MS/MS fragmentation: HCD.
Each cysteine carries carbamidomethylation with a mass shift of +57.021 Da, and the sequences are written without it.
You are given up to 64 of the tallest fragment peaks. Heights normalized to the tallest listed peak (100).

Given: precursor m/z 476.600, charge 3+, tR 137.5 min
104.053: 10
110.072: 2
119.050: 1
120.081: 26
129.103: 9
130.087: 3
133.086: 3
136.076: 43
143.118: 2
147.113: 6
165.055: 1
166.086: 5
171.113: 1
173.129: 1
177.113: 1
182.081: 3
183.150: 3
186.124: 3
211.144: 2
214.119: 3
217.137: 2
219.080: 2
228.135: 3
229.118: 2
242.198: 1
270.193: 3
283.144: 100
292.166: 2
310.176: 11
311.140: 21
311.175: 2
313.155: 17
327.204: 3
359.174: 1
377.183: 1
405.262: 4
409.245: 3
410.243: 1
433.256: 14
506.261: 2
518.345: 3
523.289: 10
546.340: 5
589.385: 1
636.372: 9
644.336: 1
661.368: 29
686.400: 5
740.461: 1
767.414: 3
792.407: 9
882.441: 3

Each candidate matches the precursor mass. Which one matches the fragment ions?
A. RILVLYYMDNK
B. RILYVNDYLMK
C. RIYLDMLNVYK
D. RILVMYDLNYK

RIYLDMLNVYK, labeled C.

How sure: very high
Peaks accounted for: y1 +K at 147.113, y2 +Y at 310.176, y3 +V at 409.245, y4 +N at 523.289, y5 +L at 636.372, y6 +M at 767.414, y7 +D at 882.441, b2 +RI at 270.193, b3 +Y at 433.256, b4 +L at 546.340, b5 +D at 661.368, b6 +M at 792.407, y1-H2O at 129.103, y1-NH3 at 130.087, y2-H2O at 292.166, y4-NH3 at 506.261, b5-NH3 at 644.336, a2 at 242.198, a3 at 405.262, a4 at 518.345, int(NV-CO) at 186.124, int(NV) at 214.119, int(LN) at 228.135, int(LD) at 229.118, int(LNV) at 327.204, int(MLN) at 359.174, int(NVY) at 377.183, immonium M at 104.053, immonium Y at 136.076